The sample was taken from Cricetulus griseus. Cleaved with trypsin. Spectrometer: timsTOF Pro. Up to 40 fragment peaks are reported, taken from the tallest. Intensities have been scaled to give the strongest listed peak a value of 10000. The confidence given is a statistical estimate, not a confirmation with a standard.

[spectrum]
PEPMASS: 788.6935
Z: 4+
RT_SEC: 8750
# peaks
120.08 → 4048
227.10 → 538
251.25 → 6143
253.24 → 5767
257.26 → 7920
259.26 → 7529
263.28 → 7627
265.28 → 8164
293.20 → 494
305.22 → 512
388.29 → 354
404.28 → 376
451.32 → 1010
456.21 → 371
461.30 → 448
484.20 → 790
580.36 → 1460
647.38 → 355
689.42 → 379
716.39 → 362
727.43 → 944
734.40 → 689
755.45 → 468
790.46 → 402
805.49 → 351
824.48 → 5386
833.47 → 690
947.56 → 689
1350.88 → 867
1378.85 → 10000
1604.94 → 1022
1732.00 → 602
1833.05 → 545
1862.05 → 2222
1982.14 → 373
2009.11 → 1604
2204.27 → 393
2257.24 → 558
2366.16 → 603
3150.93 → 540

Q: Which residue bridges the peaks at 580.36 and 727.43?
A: A difference of 147.07 is observed; it matches phenylalanine (F), residue mass 147.07.

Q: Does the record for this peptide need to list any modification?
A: Yes, the peptide has a TMTpro tag on the N-terminus, a TMTpro tag on K7 and a TMTpro tag on K19.

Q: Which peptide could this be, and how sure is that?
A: (+304.21)-VNESVIK(+304.21)PEQEFFTAPFEK(+304.21) - confident

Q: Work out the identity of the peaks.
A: 451.32 y1; 580.36 y2; 727.43 y3; 824.48 y4; 404.28 b1; 734.40 b4; 833.47 b5; 1378.85 b7; 1604.94 b9; 1862.05 b11; 2009.11 b12; 2257.24 b14; 716.39 b4-18; 484.20 int. PEQE; 120.08 immonium F